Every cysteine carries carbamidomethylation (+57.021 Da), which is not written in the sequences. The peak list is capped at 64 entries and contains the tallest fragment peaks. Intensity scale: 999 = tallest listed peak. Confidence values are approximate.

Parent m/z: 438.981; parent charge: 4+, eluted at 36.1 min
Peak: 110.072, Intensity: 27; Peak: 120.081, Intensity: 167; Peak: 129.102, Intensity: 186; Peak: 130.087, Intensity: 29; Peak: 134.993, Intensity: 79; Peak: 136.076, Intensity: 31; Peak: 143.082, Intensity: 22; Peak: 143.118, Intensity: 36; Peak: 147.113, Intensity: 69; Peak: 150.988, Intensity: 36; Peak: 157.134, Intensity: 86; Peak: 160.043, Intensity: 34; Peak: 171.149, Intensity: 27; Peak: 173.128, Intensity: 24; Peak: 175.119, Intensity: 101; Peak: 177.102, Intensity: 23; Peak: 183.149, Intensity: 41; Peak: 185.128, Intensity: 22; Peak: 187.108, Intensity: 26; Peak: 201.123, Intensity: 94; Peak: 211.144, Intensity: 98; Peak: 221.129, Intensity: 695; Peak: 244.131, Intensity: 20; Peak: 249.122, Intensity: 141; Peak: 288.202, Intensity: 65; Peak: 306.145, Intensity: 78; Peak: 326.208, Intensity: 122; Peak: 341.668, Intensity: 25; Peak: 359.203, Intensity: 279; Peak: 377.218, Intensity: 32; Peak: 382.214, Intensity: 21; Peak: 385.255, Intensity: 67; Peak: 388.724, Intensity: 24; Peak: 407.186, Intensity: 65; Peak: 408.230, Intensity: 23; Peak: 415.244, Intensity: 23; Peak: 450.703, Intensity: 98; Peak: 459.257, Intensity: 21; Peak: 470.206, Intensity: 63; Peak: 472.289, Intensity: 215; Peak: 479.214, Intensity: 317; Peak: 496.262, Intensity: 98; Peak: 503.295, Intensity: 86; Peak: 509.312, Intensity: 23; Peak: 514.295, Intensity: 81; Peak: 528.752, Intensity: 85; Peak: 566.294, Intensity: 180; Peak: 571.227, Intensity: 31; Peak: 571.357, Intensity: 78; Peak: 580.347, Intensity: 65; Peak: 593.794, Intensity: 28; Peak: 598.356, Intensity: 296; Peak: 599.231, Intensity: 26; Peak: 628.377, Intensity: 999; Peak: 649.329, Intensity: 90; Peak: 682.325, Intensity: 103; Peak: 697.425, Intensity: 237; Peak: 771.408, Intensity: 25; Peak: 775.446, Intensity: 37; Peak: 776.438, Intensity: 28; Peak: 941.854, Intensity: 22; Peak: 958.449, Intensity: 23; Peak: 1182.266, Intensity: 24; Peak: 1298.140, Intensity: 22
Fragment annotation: y1 = 175.119, y3 = 359.203, y4 = 496.262, y6 = 682.325, y6²⁺ = 341.668, y7²⁺ = 407.186, y8²⁺ = 450.703, y9²⁺ = 479.214, y10²⁺ = 528.752, b6 = 598.356, b7 = 697.425, y9-H2O²⁺ = 470.206, b5-H2O = 509.312, b6-H2O = 580.347, int VGS = 244.131, immonium H = 110.072
Top candidate: KPSITAVVGSMDAHPSR - 0.99
Molecular formula: C74H125N23O24S; Intensity explained: 30%; Taxon: Homo sapiens; Precursor neutral mass: 1751.895 Da; Residues whose order the peaks leave open: K1-A6, D12-A13, P15-S16

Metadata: Taxon: Homo sapiens. Digestion enzyme: trypsin. The technique used to fragment the peptides was HCD.